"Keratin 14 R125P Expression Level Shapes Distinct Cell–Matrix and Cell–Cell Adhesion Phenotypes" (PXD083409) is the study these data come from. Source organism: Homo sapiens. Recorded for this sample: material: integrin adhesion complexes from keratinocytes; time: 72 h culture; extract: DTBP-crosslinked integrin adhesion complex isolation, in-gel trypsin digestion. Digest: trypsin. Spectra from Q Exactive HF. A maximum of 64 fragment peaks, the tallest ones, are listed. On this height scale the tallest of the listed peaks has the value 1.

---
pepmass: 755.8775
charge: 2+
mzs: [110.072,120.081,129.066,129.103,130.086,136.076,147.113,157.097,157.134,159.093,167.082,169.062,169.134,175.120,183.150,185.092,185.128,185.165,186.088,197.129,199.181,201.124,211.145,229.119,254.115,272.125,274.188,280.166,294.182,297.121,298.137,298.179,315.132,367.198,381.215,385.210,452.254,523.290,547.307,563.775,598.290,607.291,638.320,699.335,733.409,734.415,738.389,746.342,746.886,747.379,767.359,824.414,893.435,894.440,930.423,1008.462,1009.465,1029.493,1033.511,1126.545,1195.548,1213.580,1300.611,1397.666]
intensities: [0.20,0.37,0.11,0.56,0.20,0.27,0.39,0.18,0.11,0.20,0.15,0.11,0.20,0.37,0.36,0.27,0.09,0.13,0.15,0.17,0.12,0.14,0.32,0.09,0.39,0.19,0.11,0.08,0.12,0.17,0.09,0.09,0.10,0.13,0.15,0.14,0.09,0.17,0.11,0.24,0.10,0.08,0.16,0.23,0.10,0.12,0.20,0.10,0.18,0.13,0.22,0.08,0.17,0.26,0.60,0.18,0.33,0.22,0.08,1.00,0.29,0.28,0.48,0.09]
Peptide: LPSSPVYEDAASFK (almost certain, 99%)
Mods: none | Chemical formula: C69H103N15O23 | Share of listed intensity explained: 65% | From protein: Src substrate cortactin (CTTN, Q14247) | Protein positions: 415-428 | Precursor neutral mass: 1509.740 Da | Residues the ladder does not order: none
Ions assigned: immonium F 120.081; y1-18 129.103; y1-17 130.086; immonium Y 136.076; y1 147.113; int. PS-28 157.097; int. PS-18 167.082; int. PV-28 169.134; a2 183.150; int. PS 185.092; int. PV 197.129; b2 211.145; int. PSS-18 254.115; int. PSS 272.125; b3-18 280.166; y2 294.182; b3 298.179; b4-18 367.198; y3 381.215; b4 385.210; y4 452.254; y5 523.290; y10^2+ 563.775; y11-18^2+ 598.290; y11^2+ 607.291; y6 638.320; y13^2+ 699.335; y7 767.359; y8 930.423; y9 1029.493; y10 1126.545; y11 1213.580; y12 1300.611; y13 1397.666